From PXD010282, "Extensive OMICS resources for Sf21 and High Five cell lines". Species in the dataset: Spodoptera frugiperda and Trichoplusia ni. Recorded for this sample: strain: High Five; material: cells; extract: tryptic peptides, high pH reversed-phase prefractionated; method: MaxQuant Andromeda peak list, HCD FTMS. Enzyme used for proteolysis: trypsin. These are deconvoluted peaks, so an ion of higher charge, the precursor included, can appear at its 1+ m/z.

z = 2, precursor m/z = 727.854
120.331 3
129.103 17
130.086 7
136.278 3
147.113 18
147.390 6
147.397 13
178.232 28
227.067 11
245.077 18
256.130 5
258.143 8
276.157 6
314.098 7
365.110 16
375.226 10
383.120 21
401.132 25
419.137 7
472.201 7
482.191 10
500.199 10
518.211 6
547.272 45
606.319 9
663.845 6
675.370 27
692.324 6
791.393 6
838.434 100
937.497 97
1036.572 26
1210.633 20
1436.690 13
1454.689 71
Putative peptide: EDSSVVYKGDVEK (99%)
Modifications: none
Molecular formula: C62H99N15O25
Share of listed intensity explained: 68%
Backbone bonds with an ion: 9 of 12
From protein: Protein disulfide-isomerase (LOC113501793, A0A7E5WEJ6)
Protein positions: 212-224
Observed mass: 1453.693 Da
Specificity: one end was not made by the enzyme
Residues whose order the peaks leave open: E1-D2, G9-D10
Fragment ions:
120.331 3 ?
129.103 17 y1-H2O
130.086 7 y1-NH3
136.278 3 ?
147.113 18 y1
147.390 6 ?
147.397 13 ?
178.232 28 ?
227.067 11 b2-H2O
245.077 18 b2
256.130 5 ?
258.143 8 y2-H2O
276.157 6 y2
314.098 7 b3-H2O
365.110 16 ?
375.226 10 y3
383.120 21 ?
401.132 25 b4-H2O
419.137 7 b4
472.201 7 ?
482.191 10 ?
500.199 10 b5-H2O
518.211 6 b5
547.272 45 y5
606.319 9 ?
663.845 6 ?
675.370 27 y6
692.324 6 ?
791.393 6 ?
838.434 100 y7
937.497 97 y8
1036.572 26 y9
1210.633 20 y11
1436.690 13 ?
1454.689 71 ?